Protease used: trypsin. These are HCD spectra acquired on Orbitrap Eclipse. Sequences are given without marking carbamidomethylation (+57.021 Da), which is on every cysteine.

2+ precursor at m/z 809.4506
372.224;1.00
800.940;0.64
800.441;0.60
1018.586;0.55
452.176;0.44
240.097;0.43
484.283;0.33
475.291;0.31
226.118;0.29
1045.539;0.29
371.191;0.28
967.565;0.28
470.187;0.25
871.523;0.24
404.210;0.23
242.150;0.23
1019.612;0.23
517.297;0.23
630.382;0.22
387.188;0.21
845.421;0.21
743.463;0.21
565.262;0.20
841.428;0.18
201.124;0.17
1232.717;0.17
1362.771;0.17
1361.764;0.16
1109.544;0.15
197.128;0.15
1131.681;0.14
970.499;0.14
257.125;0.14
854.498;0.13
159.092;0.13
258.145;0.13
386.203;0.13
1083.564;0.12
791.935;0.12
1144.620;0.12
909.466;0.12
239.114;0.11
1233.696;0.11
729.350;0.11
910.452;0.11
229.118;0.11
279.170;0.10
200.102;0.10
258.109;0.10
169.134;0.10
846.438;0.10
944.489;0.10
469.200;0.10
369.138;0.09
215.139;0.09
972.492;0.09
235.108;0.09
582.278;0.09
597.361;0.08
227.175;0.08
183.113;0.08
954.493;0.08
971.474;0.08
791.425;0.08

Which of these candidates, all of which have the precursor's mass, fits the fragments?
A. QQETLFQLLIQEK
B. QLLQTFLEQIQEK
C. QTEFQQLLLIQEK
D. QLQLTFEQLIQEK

A, i.e. QQETLFQLLIQEK.

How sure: highly likely, 90%
Labelled peaks: 404.21: y3 +QEK, 517.30: y4 +I, 630.38: y5 +L, 743.46: y6 +L, 871.52: y7 +Q, 1018.59: y8 +F, 1131.68: y9 +L, 1232.72: y10 +T, 1361.76: y11 +E, 257.13: b2 +QQ, 258.15: y2-18, 386.20: y3-18, 387.19: y3-17, 854.50: y7-17, 239.11: b2-18, 240.10: b2-17, 369.14: b3-17, 469.20: b4-18, 470.19: b4-17, 582.28: b5-18, 729.35: b6-18, 970.50: b8-18, 971.47: b8-17, 1083.56: b9-18, 800.44: parent-18(2+), 800.94: parent-17(2+), 197.13: internal TL-18, 215.14: internal TL, 227.18: internal LL, 242.15: internal QL, 258.11: internal QE, 371.19: internal IQE, 1362.77: y11+i